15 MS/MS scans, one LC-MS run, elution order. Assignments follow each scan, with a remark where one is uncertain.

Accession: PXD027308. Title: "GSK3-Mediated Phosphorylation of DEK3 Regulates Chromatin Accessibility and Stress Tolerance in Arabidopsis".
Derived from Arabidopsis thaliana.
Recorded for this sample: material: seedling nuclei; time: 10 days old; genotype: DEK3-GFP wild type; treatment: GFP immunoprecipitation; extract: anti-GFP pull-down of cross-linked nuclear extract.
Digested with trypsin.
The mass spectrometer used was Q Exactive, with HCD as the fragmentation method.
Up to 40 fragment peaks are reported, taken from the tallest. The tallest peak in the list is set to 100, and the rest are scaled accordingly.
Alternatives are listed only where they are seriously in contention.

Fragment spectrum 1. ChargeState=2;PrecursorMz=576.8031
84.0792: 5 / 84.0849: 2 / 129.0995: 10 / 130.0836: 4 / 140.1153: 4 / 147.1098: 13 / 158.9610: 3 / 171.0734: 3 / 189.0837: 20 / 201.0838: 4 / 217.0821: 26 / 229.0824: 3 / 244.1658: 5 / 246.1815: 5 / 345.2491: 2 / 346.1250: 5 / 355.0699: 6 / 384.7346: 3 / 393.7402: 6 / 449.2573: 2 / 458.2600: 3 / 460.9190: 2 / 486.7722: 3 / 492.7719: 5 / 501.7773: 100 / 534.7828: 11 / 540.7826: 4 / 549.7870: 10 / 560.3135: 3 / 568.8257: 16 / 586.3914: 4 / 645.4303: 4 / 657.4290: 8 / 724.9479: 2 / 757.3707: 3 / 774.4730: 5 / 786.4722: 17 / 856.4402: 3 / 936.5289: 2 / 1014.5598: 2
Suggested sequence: SEEATK(+162.05)VVK (65%)
Precursor neutral mass: 1151.592 Da
Ions assigned: 246.1815 y2 +VK, 345.2491 y3 +V, 936.5289 y7, 217.0821 b2 +SE, 346.1250 b3 +E

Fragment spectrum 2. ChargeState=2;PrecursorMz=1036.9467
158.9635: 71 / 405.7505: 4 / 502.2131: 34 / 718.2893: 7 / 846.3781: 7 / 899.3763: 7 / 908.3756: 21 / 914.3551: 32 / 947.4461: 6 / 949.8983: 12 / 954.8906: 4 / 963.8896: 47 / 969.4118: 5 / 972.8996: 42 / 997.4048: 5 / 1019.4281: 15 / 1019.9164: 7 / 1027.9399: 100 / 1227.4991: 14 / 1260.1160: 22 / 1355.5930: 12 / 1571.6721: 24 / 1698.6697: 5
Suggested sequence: KEEDSEKEEAGGSGGGEEVK and a sodium ion in place of a proton (+21.982 Da), position not fixed by the fragments (90%)
Precursor neutral mass: 2071.879 Da
Ions assigned: 947.4461 y11, 1227.4991 y13 +E(+21.98)E, 1355.5930 y14 +K, 1571.6721 y16 +SE, 908.3756 y18++ +ED, 972.8996 y19++ +E, 502.2131 b4, 718.2893 b6 +SE, 846.3781 b7 +K, 997.4048 b8 +E(+21.98), 1698.6697 b17, 914.3551 b18++ +E, 963.8896 b19++ +V, 899.3763 y18-H2O++, 954.8906 b19-H2O++, 969.4118 a8, 1027.9399 precursor-H2O++

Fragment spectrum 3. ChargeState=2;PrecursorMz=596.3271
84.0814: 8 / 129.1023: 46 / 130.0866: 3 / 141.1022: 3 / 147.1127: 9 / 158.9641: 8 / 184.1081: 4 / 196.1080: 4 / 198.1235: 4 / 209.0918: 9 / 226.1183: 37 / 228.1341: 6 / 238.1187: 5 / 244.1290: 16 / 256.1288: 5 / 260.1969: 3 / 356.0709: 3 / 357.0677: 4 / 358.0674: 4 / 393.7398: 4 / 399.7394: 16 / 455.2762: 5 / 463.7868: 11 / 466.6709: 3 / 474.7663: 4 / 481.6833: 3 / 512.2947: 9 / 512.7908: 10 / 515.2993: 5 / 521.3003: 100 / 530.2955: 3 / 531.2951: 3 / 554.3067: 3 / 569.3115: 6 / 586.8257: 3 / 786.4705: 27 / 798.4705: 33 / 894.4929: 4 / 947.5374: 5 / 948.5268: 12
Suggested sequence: DKPSDK(+162.05)VLK (35%)
Precursor neutral mass: 1190.640 Da
Ions assigned: 147.1127 y1 +K, 260.1969 y2 +L, 948.5268 y7, 474.7663 y7++, 244.1290 b2 +DK, 129.1023 y1-H2O, 130.0866 y1-NH3, 530.2955 y8-NH3++, 226.1183 b2-H2O, 84.0814 imm(K-NH3)

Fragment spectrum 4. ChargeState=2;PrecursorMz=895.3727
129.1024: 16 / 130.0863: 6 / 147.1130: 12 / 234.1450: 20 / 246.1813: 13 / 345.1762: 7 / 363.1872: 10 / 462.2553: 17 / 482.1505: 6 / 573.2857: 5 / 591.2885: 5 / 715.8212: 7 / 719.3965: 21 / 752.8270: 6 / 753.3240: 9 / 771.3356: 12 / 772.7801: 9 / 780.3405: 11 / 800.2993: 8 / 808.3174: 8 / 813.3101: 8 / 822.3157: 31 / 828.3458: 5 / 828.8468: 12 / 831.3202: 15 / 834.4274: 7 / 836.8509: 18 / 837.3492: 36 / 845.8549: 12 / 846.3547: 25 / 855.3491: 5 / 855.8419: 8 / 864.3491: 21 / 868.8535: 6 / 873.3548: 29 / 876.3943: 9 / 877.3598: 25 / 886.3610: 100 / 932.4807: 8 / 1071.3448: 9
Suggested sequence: DDEKAETEDKESEVK, carrying a potassium ion in place of a proton (+37.956 Da) at an undetermined site (90%)
Precursor neutral mass: 1788.731 Da
Ions assigned: 147.1130 y1 +K, 246.1813 y2 +V, 462.2553 y4 +SE, 591.2885 y5 +E, 719.3965 y6 +K, 834.4274 y7 +D, 715.8212 y12++, 780.3405 y13++ +E, 1071.3448 b9, 772.7801 b13++, 822.3157 b14++ +V, 129.1024 y1-H2O, 130.0863 y1-NH3, 573.2857 y5-H2O, 771.3356 y13-H2O++, 828.8468 y14-H2O++, 813.3101 b14-H2O++, 886.3610 precursor-H2O++, 345.1762 internal KES

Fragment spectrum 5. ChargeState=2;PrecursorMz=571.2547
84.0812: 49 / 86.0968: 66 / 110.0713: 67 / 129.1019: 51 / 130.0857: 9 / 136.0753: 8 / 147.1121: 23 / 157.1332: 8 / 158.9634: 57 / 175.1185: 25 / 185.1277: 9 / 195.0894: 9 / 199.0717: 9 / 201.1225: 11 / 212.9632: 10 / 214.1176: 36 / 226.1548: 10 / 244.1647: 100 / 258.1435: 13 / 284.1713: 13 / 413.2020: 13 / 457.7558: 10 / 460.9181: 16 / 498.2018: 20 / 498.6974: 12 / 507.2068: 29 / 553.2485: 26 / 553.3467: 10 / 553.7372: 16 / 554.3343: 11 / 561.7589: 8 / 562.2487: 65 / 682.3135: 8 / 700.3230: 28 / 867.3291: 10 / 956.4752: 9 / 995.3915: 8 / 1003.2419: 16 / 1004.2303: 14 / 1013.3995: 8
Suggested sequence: not identified
Precursor neutral mass: 1140.495 Da

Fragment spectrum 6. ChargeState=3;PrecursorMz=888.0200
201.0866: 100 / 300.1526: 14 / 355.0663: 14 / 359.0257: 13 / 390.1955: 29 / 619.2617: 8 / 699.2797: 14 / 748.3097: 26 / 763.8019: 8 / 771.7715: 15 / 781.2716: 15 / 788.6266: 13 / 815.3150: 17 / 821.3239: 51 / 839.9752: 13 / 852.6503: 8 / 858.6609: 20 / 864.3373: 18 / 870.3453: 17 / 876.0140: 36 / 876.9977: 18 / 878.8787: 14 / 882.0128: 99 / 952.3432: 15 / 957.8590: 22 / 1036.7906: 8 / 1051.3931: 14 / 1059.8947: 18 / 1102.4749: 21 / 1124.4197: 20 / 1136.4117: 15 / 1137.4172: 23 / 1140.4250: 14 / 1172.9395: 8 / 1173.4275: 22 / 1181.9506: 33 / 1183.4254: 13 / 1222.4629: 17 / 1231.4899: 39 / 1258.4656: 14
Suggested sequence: AEVDESKVEDEKEGSEDENDNEK with a calcium ion in place of two protons (+37.947 Da); the site is not settled (40%)
Precursor neutral mass: 2661.038 Da
Ions assigned: 390.1955 y3 +NEK, 619.2617 y5 +ND, 748.3097 y6 +E, 1136.4117 y10, 952.3432 y16++, 1059.8947 y18++ +SK, 1124.4197 y19++ +E, 1181.9506 y20++ +D, 1231.4899 y21++ +V, 821.3239 y21+++, 864.3373 y22+++ +E, 201.0866 b2 +AE, 300.1526 b3 +V, 1102.4749 b10, 763.8019 b13++ +EKE(+37.95), 957.8590 b17++, 1258.4656 b22++, 771.7715 y13-H2O++, 1051.3931 y18-NH3++, 1172.9395 y20-H2O++, 1173.4275 y20-NH3++, 1222.4629 y21-H2O++, 882.0128 precursor-H2O+++

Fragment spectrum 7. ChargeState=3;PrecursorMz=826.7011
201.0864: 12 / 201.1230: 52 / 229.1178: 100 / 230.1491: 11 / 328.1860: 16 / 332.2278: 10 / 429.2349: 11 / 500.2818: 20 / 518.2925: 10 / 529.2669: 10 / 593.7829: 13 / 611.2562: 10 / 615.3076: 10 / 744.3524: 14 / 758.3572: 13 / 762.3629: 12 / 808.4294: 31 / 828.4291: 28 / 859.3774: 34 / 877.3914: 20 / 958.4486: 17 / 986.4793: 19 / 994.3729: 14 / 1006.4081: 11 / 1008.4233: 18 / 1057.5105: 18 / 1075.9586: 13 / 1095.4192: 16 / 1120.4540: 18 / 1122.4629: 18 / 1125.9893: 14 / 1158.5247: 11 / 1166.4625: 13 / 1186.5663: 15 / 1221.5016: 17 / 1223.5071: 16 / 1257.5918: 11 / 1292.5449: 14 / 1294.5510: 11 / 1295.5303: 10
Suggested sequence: unassigned
Precursor neutral mass: 2477.081 Da

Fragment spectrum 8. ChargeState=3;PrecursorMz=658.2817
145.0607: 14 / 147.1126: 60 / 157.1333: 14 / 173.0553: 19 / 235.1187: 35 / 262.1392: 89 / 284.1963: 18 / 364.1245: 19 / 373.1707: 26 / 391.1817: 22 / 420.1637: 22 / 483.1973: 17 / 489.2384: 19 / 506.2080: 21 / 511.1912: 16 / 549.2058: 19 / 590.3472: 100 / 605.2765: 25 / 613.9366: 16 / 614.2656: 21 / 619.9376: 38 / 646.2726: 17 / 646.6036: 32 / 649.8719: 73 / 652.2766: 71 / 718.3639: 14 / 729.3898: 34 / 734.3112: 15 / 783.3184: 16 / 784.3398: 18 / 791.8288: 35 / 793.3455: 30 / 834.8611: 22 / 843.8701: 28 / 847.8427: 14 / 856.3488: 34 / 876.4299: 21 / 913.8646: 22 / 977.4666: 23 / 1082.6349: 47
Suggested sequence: DGNTGDIKEEGTLVDEDK with a calcium ion in place of two protons (+37.947 Da) (unlocalised) (90%)
Precursor neutral mass: 1971.823 Da
Ions assigned: 147.1126 y1 +K, 262.1392 y2 +D, 391.1817 y3 +E, 506.2080 y4 +D, 605.2765 y5 +V, 718.3639 y6 +L, 876.4299 y8 +GT, 793.3455 y14++, 843.8701 y15++ +T, 619.9376 y17+++ +GN, 173.0553 b2 +DG, 420.1637 b8++, 549.2058 b10++ +EE, 734.3112 b14++, 791.8288 b15++ +D, 856.3488 b16++ +E, 913.8646 b17++ +D, 373.1707 y3-H2O, 784.3398 y14-H2O++, 834.8611 y15-H2O++, 783.3184 b15-NH3++, 847.8427 b16-NH3++, 145.0607 a2, 652.2766 precursor-H2O+++

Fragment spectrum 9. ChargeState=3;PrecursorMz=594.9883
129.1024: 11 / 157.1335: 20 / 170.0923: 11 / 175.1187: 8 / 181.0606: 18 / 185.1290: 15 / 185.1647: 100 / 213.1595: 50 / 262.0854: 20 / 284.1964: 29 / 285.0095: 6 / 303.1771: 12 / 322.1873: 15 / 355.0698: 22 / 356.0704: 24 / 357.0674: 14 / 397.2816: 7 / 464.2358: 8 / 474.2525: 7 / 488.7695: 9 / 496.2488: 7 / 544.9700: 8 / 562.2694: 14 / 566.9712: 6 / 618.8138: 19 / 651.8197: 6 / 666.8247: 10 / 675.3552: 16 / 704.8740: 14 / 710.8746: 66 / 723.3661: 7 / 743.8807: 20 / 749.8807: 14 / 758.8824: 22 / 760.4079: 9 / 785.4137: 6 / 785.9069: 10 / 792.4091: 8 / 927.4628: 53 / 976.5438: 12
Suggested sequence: LVALIDKDSSK(+162.05)EFR (35%)
Precursor neutral mass: 1781.943 Da
Ions assigned: 175.1187 y1 +R, 322.1873 y2 +F, 785.9069 y12++, 213.1595 b2 +LV, 284.1964 b3 +A, 397.2816 b4 +L, 723.3661 y4-H2O, 185.1647 a2

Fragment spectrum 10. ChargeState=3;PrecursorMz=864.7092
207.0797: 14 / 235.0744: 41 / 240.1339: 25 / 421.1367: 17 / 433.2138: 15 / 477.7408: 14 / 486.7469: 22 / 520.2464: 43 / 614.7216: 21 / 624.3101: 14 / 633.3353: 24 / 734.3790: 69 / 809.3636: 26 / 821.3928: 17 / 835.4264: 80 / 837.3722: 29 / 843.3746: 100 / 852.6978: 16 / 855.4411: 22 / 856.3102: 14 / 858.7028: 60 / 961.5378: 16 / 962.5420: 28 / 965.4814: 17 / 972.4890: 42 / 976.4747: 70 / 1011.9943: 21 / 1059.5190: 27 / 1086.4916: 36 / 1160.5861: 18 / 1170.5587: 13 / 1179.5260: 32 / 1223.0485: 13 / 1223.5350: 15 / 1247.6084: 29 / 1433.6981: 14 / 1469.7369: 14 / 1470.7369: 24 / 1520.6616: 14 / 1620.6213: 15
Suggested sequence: not identified
Precursor neutral mass: 2591.106 Da

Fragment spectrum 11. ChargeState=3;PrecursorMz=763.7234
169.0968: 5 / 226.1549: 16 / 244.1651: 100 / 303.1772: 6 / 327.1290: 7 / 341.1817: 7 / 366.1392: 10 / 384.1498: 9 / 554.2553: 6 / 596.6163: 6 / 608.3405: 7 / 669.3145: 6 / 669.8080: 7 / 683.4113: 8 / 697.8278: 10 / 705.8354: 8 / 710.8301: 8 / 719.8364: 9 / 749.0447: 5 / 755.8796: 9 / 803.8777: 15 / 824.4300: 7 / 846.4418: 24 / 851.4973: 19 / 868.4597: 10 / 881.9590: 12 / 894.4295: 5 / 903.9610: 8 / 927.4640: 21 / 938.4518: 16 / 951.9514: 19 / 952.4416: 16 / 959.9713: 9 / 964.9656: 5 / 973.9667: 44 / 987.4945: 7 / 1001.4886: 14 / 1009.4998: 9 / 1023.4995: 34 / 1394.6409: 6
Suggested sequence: unknown
Precursor neutral mass: 2288.148 Da

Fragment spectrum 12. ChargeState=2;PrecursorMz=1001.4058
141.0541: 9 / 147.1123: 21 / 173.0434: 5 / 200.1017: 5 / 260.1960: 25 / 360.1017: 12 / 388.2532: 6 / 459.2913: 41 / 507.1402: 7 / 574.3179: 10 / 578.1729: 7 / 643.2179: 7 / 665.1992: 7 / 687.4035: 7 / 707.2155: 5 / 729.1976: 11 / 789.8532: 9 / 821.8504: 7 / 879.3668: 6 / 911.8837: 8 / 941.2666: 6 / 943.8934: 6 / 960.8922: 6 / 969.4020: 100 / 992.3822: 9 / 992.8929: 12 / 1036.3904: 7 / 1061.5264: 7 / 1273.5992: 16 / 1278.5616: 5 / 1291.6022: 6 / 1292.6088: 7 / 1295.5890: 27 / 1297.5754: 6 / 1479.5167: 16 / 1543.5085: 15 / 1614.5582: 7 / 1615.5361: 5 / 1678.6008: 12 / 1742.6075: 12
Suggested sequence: DEDM(+15.99)AEPDNMEIDAQIK, carrying a sodium ion in place of a proton (+21.982 Da) at an undetermined site (90%)
Precursor neutral mass: 2000.797 Da
Ions assigned: 147.1123 y1 +K, 260.1960 y2 +I, 388.2532 y3 +Q, 459.2913 y4 +A, 574.3179 y5 +D, 687.4035 y6 +I, 1061.5264 y9 +NME, 1295.5890 y11 +PD(+21.98), 821.8504 y14++ +M(+15.99)AE, 879.3668 y15++ +D, 943.8934 y16++ +E, 360.1017 b3 +DED, 507.1402 b4 +M(+15.99), 578.1729 b5 +A, 707.2155 b6 +E, 941.2666 b8 +PD(+21.98), 1543.5085 b13, 1614.5582 b14 +A, 1742.6075 b15 +Q, 1278.5616 y11-NH3, 789.8532 y14-CH4SO++, 911.8837 y16-CH4SO++, 643.2179 b6-CH4SO, 1479.5167 b13-CH4SO, 1678.6008 b15-CH4SO, 969.4020 precursor-CH4SO++, 992.3822 precursor-H2O++, 992.8929 precursor-NH3++, 200.1017 internal AQ

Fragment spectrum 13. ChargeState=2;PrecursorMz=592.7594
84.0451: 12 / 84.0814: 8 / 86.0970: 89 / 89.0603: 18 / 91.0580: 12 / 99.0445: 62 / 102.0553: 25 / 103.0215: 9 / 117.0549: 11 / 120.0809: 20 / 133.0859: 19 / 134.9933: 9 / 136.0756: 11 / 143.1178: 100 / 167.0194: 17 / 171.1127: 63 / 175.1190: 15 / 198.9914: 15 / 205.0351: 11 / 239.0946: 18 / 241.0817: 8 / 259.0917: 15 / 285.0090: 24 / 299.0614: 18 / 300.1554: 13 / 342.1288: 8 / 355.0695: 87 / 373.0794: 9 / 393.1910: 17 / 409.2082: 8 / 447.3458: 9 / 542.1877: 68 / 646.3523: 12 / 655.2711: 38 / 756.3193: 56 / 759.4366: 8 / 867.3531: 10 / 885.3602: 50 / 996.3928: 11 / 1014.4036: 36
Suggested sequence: GLEETIC[+45.9877]SMR (90%)
Precursor neutral mass: 1183.504 Da
Ions assigned: 175.1190 y1 +R, 393.1910 y3 +SM, 542.1877 y4 +C[+45.9877], 655.2711 y5 +I, 756.3193 y6 +T, 885.3602 y7 +E, 1014.4036 y8 +E, 171.1127 b2 +GL, 300.1554 b3 +E, 867.3531 y7-H2O, 996.3928 y8-H2O, 143.1178 a2, 241.0817 internal EE-H2O, 259.0917 internal EE, 84.0451 imm(E-H2O), 86.0970 imm(L/I), 102.0553 imm(E)

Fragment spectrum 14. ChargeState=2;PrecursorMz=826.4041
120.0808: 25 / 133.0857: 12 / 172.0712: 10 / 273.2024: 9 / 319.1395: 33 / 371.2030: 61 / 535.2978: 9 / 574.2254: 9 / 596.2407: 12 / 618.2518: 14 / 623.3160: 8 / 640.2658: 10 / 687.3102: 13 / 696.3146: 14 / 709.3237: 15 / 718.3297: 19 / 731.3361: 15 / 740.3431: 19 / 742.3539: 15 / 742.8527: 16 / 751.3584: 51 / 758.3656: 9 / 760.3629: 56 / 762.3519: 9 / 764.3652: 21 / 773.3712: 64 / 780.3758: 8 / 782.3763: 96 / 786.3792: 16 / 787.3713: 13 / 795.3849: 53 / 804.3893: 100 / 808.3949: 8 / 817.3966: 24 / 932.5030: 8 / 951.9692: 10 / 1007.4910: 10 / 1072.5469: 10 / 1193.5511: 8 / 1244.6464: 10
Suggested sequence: none found
Precursor neutral mass: 1650.794 Da

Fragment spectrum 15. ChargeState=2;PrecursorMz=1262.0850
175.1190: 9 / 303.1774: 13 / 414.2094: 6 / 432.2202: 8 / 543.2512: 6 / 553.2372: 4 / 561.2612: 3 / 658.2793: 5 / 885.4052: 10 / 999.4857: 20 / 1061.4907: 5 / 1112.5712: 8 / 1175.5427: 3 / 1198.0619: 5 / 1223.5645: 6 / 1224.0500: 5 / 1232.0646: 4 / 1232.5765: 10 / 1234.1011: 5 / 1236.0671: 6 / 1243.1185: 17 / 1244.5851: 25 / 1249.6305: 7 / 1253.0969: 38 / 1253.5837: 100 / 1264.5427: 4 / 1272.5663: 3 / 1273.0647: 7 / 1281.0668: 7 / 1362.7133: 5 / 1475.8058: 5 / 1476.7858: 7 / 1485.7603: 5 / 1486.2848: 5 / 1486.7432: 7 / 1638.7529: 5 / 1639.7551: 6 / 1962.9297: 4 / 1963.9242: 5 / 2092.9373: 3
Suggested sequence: EQQNAFYEILHLPNLNEEQR with a calcium ion in place of two protons (+37.947 Da) (unlocalised) (40%)
Precursor neutral mass: 2522.155 Da
Ions assigned: 175.1190 y1 +R, 303.1774 y2 +Q, 432.2202 y3 +E, 561.2612 y4 +E, 999.4857 y8, 1112.5712 y9 +L, 1249.6305 y10 +H, 1362.7133 y11 +L, 1475.8058 y12 +I, 414.2094 y3-H2O, 543.2512 y4-H2O, 658.2793 y5-NH3, 885.4052 y7-NH3